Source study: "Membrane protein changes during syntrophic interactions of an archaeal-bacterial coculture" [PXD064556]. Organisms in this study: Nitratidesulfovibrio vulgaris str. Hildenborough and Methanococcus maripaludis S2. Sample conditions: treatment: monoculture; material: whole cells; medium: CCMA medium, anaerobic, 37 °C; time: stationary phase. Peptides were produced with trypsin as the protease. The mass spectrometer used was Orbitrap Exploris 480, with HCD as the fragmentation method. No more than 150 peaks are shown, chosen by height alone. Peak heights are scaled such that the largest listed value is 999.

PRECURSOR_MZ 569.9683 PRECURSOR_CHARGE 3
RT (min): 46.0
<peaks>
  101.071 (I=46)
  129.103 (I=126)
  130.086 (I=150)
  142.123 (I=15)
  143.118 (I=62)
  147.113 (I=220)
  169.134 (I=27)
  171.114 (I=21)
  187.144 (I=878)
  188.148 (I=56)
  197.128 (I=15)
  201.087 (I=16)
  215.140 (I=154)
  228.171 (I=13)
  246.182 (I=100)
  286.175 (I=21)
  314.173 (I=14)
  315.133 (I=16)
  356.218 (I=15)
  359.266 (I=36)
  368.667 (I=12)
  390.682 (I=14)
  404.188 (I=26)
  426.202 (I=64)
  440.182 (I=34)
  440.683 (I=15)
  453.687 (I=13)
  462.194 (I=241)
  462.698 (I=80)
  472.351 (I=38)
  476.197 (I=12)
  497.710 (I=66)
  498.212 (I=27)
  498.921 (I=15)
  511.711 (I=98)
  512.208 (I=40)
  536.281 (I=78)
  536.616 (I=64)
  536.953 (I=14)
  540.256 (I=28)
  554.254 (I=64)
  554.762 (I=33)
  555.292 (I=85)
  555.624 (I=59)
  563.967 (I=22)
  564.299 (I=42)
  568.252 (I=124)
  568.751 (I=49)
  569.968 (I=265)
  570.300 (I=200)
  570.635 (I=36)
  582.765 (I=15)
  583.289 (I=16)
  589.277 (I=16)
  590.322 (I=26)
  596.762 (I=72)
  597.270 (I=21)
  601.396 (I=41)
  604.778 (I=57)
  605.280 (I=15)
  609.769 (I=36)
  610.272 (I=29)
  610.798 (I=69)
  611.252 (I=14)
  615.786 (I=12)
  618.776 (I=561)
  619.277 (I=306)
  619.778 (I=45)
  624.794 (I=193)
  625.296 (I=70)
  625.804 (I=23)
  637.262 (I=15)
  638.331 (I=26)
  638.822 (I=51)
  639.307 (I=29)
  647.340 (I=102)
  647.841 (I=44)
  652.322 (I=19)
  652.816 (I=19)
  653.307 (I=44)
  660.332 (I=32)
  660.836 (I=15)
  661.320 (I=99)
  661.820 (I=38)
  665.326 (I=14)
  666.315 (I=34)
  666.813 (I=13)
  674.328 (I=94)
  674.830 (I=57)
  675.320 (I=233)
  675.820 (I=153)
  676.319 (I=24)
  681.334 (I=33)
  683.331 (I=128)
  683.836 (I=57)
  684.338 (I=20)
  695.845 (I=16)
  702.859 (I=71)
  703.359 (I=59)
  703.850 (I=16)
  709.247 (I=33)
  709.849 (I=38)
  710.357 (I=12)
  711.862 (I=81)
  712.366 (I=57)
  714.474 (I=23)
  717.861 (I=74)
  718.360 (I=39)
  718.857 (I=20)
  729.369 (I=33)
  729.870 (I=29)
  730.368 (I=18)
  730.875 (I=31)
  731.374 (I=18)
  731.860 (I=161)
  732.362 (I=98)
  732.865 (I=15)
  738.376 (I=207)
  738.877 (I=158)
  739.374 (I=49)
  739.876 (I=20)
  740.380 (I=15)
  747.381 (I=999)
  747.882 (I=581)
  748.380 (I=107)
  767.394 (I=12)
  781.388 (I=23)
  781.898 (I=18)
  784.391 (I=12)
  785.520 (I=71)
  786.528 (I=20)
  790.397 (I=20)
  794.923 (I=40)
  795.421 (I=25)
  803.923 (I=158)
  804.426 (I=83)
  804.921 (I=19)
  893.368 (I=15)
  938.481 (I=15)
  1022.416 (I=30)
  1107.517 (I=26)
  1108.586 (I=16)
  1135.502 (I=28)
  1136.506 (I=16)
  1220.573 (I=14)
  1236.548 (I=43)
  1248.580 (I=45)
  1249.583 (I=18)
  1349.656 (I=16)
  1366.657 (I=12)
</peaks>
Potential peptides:
1) TLAENAGLDAIEILVK with a calcium ion in place of two protons (+37.947 Da); the site is not settled (confidence 90%)
Annotated peaks:
y1 +K 147.113
y2 +V 246.182
y3 +L 359.266
y4 +I 472.351
y5 +E 601.396
y6 +I 714.474
y7 +A 785.520
y8 +D(ca) 938.481
y10 +GL 1108.586
y11^2 +A 590.322
y12^2 +N 647.340
y13^2 +E 711.862
y14^2 +A 747.381
y15^2 +L 803.923
y15^3 536.281
b2 +TL 215.140
b3 +A 286.175
b11 1107.517
b12 +E 1236.548
y1-H2O 129.103
y1-NH3 130.086
y2-H2O 228.171
y12-H2O^2 638.331
y12-NH3^2 638.822
y13-H2O^2 702.859
y14-H2O^2 738.376
y15-H2O^2 794.923
b2-H2O 197.128
b7-H2O 639.307
a2 187.144
p-H2O^3 563.967
p-NH3^3 564.299
p^3 569.968
internal GL-CO 143.118
internal GL 171.114
internal AE 201.087
internal LAE 314.173
internal AEN 315.133
internal IEI 356.218
a2 isotope 188.148
y15^3 isotope 536.616
y15^3 2nd isotope 536.953
p^3 isotope 570.300
p^3 2nd isotope 570.635
y12^2 isotope 647.841
y13-H2O^2 isotope 703.359
y13^2 isotope 712.366
y14-H2O^2 isotope 738.877
y14-H2O^2 2nd isotope 739.374
y14-H2O^2 3rd isotope 739.876
y14^2 isotope 747.882
y14^2 2nd isotope 748.380
y7 isotope 786.528
y15-H2O^2 isotope 795.421
y15^2 isotope 804.426
y15^2 2nd isotope 804.921